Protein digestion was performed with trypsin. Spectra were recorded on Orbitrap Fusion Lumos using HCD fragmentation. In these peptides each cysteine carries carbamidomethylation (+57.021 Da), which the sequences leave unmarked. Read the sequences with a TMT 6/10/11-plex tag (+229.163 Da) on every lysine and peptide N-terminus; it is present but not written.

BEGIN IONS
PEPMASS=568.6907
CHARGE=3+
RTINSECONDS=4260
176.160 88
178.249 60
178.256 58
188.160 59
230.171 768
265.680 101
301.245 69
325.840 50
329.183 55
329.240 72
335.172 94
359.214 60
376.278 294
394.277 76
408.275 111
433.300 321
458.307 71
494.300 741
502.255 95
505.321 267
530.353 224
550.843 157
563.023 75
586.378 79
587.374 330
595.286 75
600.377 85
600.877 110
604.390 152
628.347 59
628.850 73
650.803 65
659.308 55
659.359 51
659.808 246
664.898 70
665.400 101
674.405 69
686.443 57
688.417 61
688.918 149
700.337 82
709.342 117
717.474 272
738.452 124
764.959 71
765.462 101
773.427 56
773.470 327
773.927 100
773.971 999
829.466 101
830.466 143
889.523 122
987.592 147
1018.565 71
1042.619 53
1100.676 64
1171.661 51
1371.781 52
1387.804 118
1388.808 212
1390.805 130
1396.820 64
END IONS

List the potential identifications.
VKEGDLVEK [0.99]

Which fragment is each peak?
230.171: tag ion
301.245: a1+
329.240: b1+
376.278: y1+
408.275: b3++
494.300: b5++
505.321: y2+
550.843: b6++
586.378: y3-H2O+
600.377: b7++
600.877: b7++ iso1
604.390: y3+
659.359: int KEGD
664.898: b8++
665.400: b8++ iso1
688.417: y8++
717.474: y4+
889.523: y6+
987.592: b5+
1018.565: y7+
1100.676: b6+

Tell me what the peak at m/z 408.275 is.
That's b3++ at m/z 408.275, in other words the first 3 residues (VKE), charge 2+.

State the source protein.
Secretion protein HlyD family protein (Dhaf_2016, B8FRD8), residues 80 to 88.